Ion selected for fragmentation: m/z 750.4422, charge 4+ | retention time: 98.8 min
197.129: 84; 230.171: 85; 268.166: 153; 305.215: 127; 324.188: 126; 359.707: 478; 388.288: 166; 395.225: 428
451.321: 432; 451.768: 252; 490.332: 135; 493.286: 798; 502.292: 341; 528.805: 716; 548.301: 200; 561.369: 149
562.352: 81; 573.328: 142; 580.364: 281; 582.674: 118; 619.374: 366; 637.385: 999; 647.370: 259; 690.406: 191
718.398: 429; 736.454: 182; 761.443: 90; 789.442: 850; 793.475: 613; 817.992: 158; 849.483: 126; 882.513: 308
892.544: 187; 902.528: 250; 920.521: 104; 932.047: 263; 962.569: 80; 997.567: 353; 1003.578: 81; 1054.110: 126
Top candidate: (+304.21)-NEVAALTAAGK(+304.21)EVMIVGVGEK(+304.21) (99%)
Modifications: a TMTpro tag on the N-terminus, a TMTpro tag on K11 and a TMTpro tag on K21
Calculated mass: 2997.7354 Da
Explained intensity: 57%
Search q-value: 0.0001
Residues whose order the peaks leave open: N1-E2, A8-K11
Identified fragments: tag ion 305.22 | y1 451.32 | GK(+304.21) internal 490.33 | b2 548.30 | AGK(+304.21) internal 561.37 | y2-H2O 562.35 | y2 580.36 | a3 619.37 | y3 637.39 | b3 647.37 | y4 736.45 | b5 789.44 | y5 793.48 | b11++ 817.99 | b12++ 882.51 | y6 892.54 | b6 902.53 | b13++ 932.05 | b14++ 997.57 | b7 1003.58 | b15++ 1054.11

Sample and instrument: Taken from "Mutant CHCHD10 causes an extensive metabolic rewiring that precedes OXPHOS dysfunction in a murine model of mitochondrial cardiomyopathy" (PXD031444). The sample was prepared from Mus musculus. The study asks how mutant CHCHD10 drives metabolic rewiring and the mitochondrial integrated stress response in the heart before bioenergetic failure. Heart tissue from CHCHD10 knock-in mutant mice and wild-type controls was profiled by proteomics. Sample details: material: heart. Peptides were produced with trypsin as the protease. Mass spectrometer: Orbitrap Fusion Lumos. Fragmentation method: HCD.